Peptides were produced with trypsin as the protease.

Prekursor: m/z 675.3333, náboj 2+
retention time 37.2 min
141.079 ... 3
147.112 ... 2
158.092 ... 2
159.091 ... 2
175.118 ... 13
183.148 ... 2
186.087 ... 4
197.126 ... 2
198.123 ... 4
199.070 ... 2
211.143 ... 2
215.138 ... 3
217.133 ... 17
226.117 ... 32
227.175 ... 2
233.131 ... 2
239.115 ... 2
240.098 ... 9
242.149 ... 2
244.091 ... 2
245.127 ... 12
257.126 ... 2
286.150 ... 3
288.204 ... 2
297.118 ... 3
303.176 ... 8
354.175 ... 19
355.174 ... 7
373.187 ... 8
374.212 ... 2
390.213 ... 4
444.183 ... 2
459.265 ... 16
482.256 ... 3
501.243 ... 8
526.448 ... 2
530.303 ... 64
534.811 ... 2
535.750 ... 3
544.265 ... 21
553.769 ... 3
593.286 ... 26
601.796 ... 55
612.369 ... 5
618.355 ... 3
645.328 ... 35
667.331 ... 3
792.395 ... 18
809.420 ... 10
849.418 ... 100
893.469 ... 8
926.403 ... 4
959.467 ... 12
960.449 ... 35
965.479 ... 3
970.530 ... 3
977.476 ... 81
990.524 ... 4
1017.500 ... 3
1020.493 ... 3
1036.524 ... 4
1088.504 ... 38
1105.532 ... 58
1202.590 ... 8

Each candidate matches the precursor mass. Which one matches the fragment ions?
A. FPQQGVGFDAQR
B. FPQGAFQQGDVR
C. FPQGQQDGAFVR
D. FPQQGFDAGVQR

Candidate D, FPQQGFDAGVQR. Matched b and y fragment ions: 12 for A, 9 for B, 8 for C and 14 for D.

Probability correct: 0.99
Matched peaks: 158.09 = y1-NH3 | 175.12 = y1 | 186.09 = int. QG | 198.12 = int. PQ-CO | 217.13 = a2 | 226.12 = int. PQ | 244.09 = int. DAG | 245.13 = b2 | 286.15 = y2-NH3 | 303.18 = y2 | 354.18 = int. PQQ | 355.17 = b3-H2O | 373.19 = b3 | 459.27 = y4 | 501.24 = b4 | 530.30 = y5 | 544.27 = y10-H2O^2 | 593.29 = y11-NH3^2 | 601.80 = y11^2 | 645.33 = y6 | 792.40 = y7 | 849.42 = y8 | 959.47 = y9-H2O | 960.45 = y9-NH3 | 977.48 = y9 | 1088.50 = y10-NH3 | 1105.53 = y10 | 1202.59 = y11